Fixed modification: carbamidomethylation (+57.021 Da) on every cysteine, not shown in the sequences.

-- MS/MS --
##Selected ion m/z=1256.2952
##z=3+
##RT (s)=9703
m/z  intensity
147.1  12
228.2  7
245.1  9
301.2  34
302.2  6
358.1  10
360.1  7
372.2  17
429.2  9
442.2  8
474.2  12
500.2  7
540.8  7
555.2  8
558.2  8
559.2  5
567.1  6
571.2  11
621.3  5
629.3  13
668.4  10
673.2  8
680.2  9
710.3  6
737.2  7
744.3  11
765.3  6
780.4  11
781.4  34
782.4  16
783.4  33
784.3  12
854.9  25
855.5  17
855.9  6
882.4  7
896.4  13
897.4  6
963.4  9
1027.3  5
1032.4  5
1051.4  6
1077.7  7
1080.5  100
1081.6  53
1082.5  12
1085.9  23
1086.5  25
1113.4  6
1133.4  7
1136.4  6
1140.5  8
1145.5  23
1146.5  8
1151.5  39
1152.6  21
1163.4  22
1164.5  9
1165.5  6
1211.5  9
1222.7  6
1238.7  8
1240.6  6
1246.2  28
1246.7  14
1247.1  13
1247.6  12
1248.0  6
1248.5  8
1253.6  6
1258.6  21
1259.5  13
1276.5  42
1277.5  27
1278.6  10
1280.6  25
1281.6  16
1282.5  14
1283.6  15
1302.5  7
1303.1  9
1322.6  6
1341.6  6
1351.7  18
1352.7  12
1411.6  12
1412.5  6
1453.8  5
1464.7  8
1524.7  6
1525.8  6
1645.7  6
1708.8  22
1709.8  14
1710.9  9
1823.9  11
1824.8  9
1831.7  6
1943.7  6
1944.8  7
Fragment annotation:
* 147.1 = y1
* 301.2 = y3
* 372.2 = y4
* 500.2 = y5
* 571.2 = y6
* 781.4 = y8
* 882.4 = y9
* 442.2 = y9++
* 1080.5 = y11
* 540.8 = y11++
* 1151.5 = y12
* 1280.6 = y13
* 1351.7 = y14
* 1464.7 = y15
* 1708.8 = y17
* 854.9 = y17++
* 1823.9 = y18
* 1140.5 = y22++
* 1246.2 = y24++
* 1303.1 = y25++
* 567.1 = b5
* 680.2 = b6
* 737.2 = b7
* 963.4 = b9
* 1163.4 = b11
* 1276.5 = b12
* 1943.7 = b18
* 1032.4 = b10-H2O
* 1145.5 = b11-H2O
* 1258.6 = b12-H2O
* 782.4 = y8 isotope
* 1081.6 = y11 isotope
* 1146.5 = b11-H2O isotope
* 1152.6 = y12 isotope
* 1164.5 = b11 isotope
* 1259.5 = b12-H2O isotope
* 1277.5 = b12 isotope
* 1281.6 = y13 isotope
* 1352.7 = y14 isotope
* 1709.8 = y17 isotope
* 1824.8 = y18 isotope
* 1944.8 = b18 isotope
Proposed peptide: FCSGDLGPESILPDTQLLDPM[Oxidation]LAEAPTTPLAQAPGK (99%)
Mods: oxidation on M21
Formula: C165H264N40O56S2
Calculated mass: 3765.8481 Da
Matched intensity: 59%
Cleavages seen: 21 of 35
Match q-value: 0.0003

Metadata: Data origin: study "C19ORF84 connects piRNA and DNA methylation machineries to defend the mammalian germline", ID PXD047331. The sample is from Mus musculus. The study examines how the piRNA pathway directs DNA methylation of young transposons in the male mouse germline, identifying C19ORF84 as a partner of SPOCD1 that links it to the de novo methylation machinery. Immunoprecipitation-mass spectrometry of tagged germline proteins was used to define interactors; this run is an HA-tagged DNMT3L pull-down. Enzymatic digestion was performed using trypsin. Acquisition: HCD on Orbitrap Fusion Lumos. Fragment masses are of low resolution, good to about 0.5 m/z.